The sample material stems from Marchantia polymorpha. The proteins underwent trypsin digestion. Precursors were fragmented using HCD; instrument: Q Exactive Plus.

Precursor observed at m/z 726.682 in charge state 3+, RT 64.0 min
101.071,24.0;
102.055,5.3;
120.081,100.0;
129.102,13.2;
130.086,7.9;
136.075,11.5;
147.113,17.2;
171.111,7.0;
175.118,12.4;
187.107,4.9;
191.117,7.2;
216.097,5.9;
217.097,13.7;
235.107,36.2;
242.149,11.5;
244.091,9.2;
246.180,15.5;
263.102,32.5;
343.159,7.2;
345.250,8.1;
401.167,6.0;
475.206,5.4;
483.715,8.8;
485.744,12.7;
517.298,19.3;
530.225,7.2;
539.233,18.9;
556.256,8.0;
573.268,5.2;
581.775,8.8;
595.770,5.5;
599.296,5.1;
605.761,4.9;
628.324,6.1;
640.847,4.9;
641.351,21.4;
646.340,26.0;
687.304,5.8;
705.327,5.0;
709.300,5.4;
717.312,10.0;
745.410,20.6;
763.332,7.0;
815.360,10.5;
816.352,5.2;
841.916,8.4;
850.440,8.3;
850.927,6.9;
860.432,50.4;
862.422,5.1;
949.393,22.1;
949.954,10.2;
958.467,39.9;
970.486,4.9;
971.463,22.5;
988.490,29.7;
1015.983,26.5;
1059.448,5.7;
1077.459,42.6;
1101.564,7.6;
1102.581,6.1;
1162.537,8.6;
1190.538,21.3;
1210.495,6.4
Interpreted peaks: y(1) 147.11; y(2) 246.18; y(3) 345.25; y(5) 517.30; y(6) 646.34; y(7) 745.41; y(8) 860.43; y(9) 988.49; y(10) 1101.56; y(15)²⁺ 850.44; y(17)²⁺ 958.47; y(18)²⁺ 1015.98; b(2) 263.10; b(6) 763.33; b(8) 949.39; b(8)²⁺ 475.21; b(9) 1077.46; b(9)²⁺ 539.23; b(10) 1190.54; b(10)²⁺ 595.77; b(12)²⁺ 717.31; y(1)-H2O 129.10; y(1)-NH3 130.09; y(6)-H2O 628.32; y(9)-H2O 970.49; y(9)-NH3 971.46; y(9)-H2O²⁺ 485.74; y(15)-NH3²⁺ 841.92; y(17)-NH3²⁺ 949.95; b(9)-H2O 1059.45; b(9)-H2O²⁺ 530.23; a(2) 235.11; internal QD-CO 216.10; internal QI 242.15; internal QD 244.09; internal QDV 343.16; internal DVEG 401.17; immonium Q 101.07; immonium E 102.06; immonium F 120.08
Peptide candidates: {"FDSEQRGEQIQDVEGDVVK": 0.99}
Intensity explained: 80%; Bond coverage: 14 of 18; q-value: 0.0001